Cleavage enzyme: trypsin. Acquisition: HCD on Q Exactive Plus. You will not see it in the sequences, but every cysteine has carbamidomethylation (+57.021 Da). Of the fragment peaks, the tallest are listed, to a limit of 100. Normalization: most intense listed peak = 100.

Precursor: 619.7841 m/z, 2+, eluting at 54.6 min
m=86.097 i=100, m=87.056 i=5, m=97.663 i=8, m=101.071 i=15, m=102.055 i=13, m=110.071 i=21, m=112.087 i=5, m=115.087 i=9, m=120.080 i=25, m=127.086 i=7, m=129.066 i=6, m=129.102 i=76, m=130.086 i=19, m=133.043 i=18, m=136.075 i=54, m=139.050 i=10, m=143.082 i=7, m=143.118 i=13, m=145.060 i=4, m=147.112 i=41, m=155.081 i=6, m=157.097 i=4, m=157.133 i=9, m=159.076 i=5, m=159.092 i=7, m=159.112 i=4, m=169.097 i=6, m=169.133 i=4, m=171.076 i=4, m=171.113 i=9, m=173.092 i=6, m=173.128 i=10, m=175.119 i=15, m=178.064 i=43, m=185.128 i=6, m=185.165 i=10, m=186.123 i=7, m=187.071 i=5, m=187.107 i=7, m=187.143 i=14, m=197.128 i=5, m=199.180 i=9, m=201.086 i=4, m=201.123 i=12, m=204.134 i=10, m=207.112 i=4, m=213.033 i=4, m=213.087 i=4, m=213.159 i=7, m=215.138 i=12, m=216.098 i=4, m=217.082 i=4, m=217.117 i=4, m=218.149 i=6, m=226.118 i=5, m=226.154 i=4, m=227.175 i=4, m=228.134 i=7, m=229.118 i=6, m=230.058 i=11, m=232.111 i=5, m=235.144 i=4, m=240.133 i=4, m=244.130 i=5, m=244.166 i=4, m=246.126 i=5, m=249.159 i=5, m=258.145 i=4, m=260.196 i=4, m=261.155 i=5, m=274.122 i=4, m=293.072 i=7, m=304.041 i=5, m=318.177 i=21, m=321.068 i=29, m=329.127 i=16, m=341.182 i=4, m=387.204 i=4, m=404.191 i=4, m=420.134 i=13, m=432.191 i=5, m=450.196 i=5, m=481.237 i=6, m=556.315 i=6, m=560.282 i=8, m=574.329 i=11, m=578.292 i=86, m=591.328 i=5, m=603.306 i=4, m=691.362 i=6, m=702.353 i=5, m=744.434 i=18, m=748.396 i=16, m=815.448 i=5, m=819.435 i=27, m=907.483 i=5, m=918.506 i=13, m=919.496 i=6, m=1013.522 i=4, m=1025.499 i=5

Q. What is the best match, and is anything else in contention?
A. CCVAGIPYGGGK 99%

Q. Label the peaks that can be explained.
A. 86.097 is immonium L/I; 101.071 is AG-CO internal; 129.066 is AG internal; 129.102 is y1-H2O; 130.086 is y1-NH3; 133.043 is a1; 136.075 is immonium Y; 143.118 is VA-CO internal; 147.112 is y1; 171.113 is VA internal; 186.123 is y2-H2O; 187.107 is y2-NH3; 204.134 is y2; 228.134 is VAG internal; 244.130 is y3-NH3; 261.155 is y3; 293.072 is a2; 318.177 is y4; 321.068 is b2; 420.134 is b3; 481.237 is y5; 578.292 is y6; 748.396 is y8; 819.435 is y9; 918.506 is y10

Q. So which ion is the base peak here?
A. m/z 86.097, ion immonium L/I, the immonium ion of leucine or isoleucine.

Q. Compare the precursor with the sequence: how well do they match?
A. Expected m/z 619.7865; deviation -3.8 ppm.